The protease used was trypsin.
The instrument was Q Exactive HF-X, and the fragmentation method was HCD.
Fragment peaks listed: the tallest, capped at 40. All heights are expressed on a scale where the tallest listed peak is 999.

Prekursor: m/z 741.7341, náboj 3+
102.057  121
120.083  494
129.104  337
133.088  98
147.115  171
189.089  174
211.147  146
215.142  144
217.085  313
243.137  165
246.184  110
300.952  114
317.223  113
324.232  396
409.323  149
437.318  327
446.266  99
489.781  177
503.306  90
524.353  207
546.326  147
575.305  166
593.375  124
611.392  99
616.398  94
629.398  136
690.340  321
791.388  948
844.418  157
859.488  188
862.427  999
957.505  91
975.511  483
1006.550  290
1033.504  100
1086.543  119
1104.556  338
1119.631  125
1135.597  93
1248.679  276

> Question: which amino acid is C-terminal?
Lysine (K).

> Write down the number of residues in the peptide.
The peptide has 20 residues.

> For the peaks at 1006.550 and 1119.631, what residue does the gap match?
Between the peaks lies a gap of 113.081, matching leucine or isoleucine (L/I), for which the residue mass is 113.084.

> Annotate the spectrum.
- y1 +K, 147.12
- y2 +V, 246.18
- y3 +A, 317.22
- y4 +E, 446.27
- y5 +E, 575.31
- y6 +D, 690.34
- y7 +T, 791.39
- y8 +A, 862.43
- y9 +L, 975.51
- y10 +E, 1104.56
- b4, 503.31
- b9, 1006.55
- b10 +L, 1119.63
- b11 +E, 1248.68
- y1-18, 129.10
- y8-18, 844.42
- y9-18, 957.51
- y10-18, 1086.54
- internal TD-28, 189.09
- internal LE-28, 215.14
- internal TD, 217.09
- internal LE, 243.14
- imm E, 102.06
- imm F, 120.08

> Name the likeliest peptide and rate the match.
{"LKNFLGADFLELATDEEAVK": 0.99}

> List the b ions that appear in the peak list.
b4, b9, b10 and b11.

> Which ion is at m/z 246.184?
m/z 246.184 represents y2, namely the last 2 residues (VK), charge 1+.